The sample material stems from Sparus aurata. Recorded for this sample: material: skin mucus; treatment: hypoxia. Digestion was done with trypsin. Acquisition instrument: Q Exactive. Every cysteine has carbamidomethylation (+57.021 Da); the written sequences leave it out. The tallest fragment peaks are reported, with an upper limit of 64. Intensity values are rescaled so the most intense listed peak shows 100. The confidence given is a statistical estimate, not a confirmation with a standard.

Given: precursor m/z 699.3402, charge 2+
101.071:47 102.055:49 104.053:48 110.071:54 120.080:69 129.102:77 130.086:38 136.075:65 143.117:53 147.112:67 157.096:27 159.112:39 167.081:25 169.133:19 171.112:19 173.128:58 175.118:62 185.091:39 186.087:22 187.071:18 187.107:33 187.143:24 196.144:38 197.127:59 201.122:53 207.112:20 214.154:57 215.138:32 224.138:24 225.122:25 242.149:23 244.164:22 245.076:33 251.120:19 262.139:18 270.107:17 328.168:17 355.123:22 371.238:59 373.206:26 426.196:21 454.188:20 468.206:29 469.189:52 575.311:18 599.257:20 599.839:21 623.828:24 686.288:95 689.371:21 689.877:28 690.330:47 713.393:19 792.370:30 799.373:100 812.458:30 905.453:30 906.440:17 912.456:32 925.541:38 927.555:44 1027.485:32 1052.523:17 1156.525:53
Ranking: {"QLEDILSTYCR": "firm"}
Precursor mass error: +0.1 ppm | Intensity explained: 35% | Bond coverage: 7 of 10 | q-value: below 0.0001 | Organism: Sparus aurata | Stretches of unproven order: Q1-L2, T8-C10
Labelled peaks: 101.071 a_1; 102.055 immonium E; 136.075 immonium Y; 175.118 y_1; 214.154 a_2; 224.138 b_2-H2O; 225.122 b_2-NH3; 242.149 b_2; 468.206 b_4-H2O; 469.189 b_4-NH3; 599.257 y_4; 686.288 y_5; 690.330 p-H2O++; 799.373 y_6; 912.456 y_7; 1027.485 y_8; 1156.525 y_9